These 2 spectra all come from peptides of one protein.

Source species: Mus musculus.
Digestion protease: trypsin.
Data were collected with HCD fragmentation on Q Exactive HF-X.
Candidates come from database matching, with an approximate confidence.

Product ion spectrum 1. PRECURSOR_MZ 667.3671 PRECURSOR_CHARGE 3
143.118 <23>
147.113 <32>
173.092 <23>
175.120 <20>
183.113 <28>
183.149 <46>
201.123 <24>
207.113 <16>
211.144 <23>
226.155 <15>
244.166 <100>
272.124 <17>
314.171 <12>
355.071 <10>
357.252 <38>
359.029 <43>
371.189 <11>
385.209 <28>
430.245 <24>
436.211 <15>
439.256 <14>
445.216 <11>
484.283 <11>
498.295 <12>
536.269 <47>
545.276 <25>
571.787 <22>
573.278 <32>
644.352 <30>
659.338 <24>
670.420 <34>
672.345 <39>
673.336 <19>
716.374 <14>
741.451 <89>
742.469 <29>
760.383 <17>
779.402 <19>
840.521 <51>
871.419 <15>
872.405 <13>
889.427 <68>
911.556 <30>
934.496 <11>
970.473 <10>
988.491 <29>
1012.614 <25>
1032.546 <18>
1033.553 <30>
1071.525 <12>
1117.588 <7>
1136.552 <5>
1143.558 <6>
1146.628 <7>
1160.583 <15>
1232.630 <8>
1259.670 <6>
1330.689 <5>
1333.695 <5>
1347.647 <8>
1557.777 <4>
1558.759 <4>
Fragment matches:
147.113	y1
244.166	y2
357.252	y3
670.420	y6
741.451	y7
840.521	y8
911.556	y9
1012.614	y10
659.338	b6
760.383	b7
889.427	b8
445.216	b8^2
988.491	b9
545.276	b10^2
1160.583	b11
1330.689	b13
226.155	y2-18
498.295	y10-17^2
207.113	b4-18^2
871.419	b8-18
872.405	b8-17
436.211	b8-18^2
1071.525	b10-18
536.269	b10-18^2
1143.558	b11-17
571.787	b11-18^2
173.092	internal TA
183.113	internal VT-18
183.149	internal LP-28
201.123	internal VT
211.144	internal LP
272.124	internal AEA
314.171	internal EAI
385.209	internal AEAI
Possible identities:
  SNTKDITEVTAVAEAILPK, 0.99

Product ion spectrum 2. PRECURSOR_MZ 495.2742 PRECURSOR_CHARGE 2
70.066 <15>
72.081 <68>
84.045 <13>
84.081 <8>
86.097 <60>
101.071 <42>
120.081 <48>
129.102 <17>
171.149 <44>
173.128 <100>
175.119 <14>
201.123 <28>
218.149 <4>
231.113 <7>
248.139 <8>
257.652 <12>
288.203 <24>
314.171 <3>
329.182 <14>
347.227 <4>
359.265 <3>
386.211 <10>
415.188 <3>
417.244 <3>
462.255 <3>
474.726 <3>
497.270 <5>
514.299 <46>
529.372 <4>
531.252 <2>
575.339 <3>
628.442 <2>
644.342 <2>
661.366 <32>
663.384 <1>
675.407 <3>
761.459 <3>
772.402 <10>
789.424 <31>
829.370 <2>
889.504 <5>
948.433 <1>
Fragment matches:
175.119	y1
288.203	y2
417.244	y3
514.299	y4
257.652	y4^2
661.366	y5
789.424	y6
201.123	b2
329.182	b3
497.270	y4-17
644.342	y5-17
772.402	y6-17
386.211	y6-18^2
173.128	a2
70.066	Imm-P
84.045	Imm-E-18
86.097	Imm-L/I
101.071	Imm-Q
120.081	Imm-F
Possible identities:
  SLQFPELR, 0.99

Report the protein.
E1A-binding protein p400 (Ep400, Q8CHI8).